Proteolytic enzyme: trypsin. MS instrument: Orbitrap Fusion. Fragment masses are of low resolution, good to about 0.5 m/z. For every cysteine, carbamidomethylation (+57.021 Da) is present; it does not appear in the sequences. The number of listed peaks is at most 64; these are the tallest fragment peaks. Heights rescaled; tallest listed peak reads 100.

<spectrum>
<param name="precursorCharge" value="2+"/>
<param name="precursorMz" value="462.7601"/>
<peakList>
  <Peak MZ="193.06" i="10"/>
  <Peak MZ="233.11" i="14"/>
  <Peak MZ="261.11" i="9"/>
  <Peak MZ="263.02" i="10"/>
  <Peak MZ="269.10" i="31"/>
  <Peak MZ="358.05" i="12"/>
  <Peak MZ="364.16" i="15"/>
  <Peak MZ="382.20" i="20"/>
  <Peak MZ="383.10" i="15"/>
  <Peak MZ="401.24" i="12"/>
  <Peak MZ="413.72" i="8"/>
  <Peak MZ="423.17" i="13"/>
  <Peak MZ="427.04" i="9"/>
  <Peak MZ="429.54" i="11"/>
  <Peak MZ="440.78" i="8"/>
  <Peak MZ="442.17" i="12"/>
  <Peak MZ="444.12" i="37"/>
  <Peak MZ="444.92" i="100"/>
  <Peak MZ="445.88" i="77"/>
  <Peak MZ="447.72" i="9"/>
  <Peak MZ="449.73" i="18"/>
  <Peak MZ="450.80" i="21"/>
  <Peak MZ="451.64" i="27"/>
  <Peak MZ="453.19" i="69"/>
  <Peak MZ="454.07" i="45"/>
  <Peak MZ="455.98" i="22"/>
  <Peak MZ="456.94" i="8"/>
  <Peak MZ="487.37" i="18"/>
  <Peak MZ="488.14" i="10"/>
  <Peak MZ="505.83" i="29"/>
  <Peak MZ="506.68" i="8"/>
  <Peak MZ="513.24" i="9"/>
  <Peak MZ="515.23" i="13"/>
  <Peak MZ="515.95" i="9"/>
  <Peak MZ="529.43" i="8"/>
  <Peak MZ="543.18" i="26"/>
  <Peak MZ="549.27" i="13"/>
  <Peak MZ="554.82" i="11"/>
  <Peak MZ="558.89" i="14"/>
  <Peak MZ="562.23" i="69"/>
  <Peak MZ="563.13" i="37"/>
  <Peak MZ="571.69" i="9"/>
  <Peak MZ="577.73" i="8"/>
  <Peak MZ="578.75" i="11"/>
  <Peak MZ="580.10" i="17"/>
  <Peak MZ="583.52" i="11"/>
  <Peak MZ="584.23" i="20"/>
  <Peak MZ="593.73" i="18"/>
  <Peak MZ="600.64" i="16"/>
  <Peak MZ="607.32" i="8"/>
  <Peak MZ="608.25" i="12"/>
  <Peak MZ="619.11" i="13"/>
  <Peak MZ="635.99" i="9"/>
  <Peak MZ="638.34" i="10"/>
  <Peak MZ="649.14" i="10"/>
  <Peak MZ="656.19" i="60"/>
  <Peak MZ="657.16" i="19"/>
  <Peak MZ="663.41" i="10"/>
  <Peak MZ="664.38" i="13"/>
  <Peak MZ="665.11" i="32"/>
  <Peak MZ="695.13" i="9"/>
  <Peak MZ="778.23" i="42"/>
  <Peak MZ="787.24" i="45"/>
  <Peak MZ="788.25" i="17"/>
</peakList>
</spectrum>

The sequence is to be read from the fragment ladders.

The precursor, m/z 462.7601 with charge state 2+, has neutral mass 923.506 Da.

y-ion series, C-terminus onward, starting at 19.018 (water plus a proton):
y ion 543.18: +524.16 = residues not identified by this step
y ion 656.19: +113.01 = L/I
y ion 787.24: +131.05 = M
Last y ion to whole peptide (MH+): 137.27 = H

b ions: N-terminus first, starting mass one proton (1.007):
b2 269.10: +268.09 = perhaps H + M (order unknown)
b ion 665.11: +396.01 = residues not identified by this step
b ion 778.23: +113.12 = L/I
Remaining mass between the last b ion and MH+ - H2O: 128.27 = K/Q

Between the cleavages of b 665.11 and y 543.18, by the precursor mass: 282.77 = perhaps P + W (order unknown)

Putting the steps together: HML<282.77>L(K/Q). This is not a full sequence. Any L could be I.

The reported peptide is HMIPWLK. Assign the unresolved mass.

282.77: PW, 283.132 by calculation
Peptide mass: 923.505 Da (calculated).

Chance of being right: 99%
Peak identities:
m/z 656.19: y5
m/z 787.24: y6
m/z 778.23: b6
m/z 665.11: b5
m/z 269.10: b2
m/z 543.18: y4
m/z 657.16: y5+i
m/z 788.25: y6+i